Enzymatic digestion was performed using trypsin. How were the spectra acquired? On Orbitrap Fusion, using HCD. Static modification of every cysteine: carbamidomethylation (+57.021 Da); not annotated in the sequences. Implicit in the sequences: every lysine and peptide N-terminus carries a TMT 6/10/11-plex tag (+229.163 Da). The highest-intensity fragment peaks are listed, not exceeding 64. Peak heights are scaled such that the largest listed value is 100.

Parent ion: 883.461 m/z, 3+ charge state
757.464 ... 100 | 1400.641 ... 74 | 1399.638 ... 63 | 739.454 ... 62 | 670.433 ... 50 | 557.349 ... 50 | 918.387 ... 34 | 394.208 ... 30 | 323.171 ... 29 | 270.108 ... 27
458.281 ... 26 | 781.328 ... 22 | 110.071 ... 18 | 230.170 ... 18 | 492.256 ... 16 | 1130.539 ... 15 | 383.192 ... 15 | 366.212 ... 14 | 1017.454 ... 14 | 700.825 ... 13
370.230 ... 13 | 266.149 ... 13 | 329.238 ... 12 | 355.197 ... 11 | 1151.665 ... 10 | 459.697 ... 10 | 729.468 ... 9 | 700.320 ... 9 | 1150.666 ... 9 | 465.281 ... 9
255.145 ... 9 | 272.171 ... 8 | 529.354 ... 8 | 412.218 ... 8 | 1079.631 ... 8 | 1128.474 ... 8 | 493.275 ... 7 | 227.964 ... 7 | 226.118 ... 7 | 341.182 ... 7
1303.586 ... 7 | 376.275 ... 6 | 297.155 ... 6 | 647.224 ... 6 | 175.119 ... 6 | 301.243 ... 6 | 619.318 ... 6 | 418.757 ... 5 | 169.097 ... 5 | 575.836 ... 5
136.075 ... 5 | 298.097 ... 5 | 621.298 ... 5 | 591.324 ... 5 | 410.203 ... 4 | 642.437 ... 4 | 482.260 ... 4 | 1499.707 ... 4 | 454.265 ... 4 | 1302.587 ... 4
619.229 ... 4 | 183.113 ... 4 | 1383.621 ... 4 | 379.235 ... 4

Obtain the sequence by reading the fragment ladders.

The precursor m/z of 883.461 at charge 3+ translates to a neutral mass of 2647.361 Da.

From a start of water plus a proton (19.018), the y ions read from the C-terminal end:
y1 175.119: +156.101 = R
y2 272.171: +97.052 = P
y4 492.256: +220.085 = a gap that may be G + Y (this step gives no order)
y5 621.298: +129.042 = E
y6 781.328: +160.030 = C(+57.02)
y7 918.387: +137.059 = H
y8 1017.454: +99.067 = V
y9 1130.539: +113.085 = L/I
y11 1302.587: +172.048 = a gap that may be D + G (this step gives no order)
y12 1399.638: +97.051 = P
Step from the last y ion to MH+: 1248.73 = unidentified residues

In the b series, reading runs from the N-terminus and begins at a proton (1.007):
b1 329.238: +328.231 = V with the terminal +229.16
b2 458.281: +129.043 = E
b3 557.349: +99.068 = V
b4 670.433: +113.084 = L/I
b5 757.464: +87.031 = S
b 1079.631: +322.167 = unidentified residues
b 1150.666: +71.035 = A

Joining the ladders at b 1150.666 and y 1399.638: 99.07 = V

Reading, N- to C-terminus: VEVLS<gap 322.167>AVP<gap 172.048>LVHCE<gap 220.085>PR (unresolved stretches are given as masses). Each L may be isoleucine.

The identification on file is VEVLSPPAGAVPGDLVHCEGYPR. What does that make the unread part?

The gap of 322.167 is PPAG, calculated 322.164.
The gap of 172.048 is GD, calculated 172.048.
The gap of 220.085 is GY, calculated 220.085.
The whole peptide comes to 2647.363 Da, against 2647.361 measured.

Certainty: 99%
Assignments: 757.464 = b5+ | 1400.641 = y12+ isotope | 1399.638 = y12+ | 739.454 = b5-H2O+ | 670.433 = b4+ | 557.349 = b3+ | 918.387 = y7+ | 394.208 = PPAGA internal | 323.171 = PPAG internal | 270.108 = PGD internal | 458.281 = b2+ | 781.328 = y6+ | 110.071 = imm(H) | 230.170 = intact tag | 492.256 = y4+ | 1130.539 = y9+ | 383.192 = PGDL internal | 1017.454 = y8+ | 700.825 = y12++ isotope | 266.149 = PPA internal | 329.238 = b1+ | 1151.665 = b10+ isotope | 459.697 = y7++ | 729.468 = a5+ | 700.320 = y12++ | 1150.666 = b10+ | 255.145 = y2-NH3+ | 272.171 = y2+ | 529.354 = a3+ | 1079.631 = b9+ | 493.275 = PPAGAV internal | 226.118 = PAG internal | 297.155 = PAGA internal | 175.119 = y1+ | 301.243 = a1+ | 619.318 = PGDLVH internal | 169.097 = PA internal | 136.075 = imm(Y) | 298.097 = HC internal | 621.298 = y5+ | 642.437 = a4+ | 482.260 = PGDLV internal | 1302.587 = y11+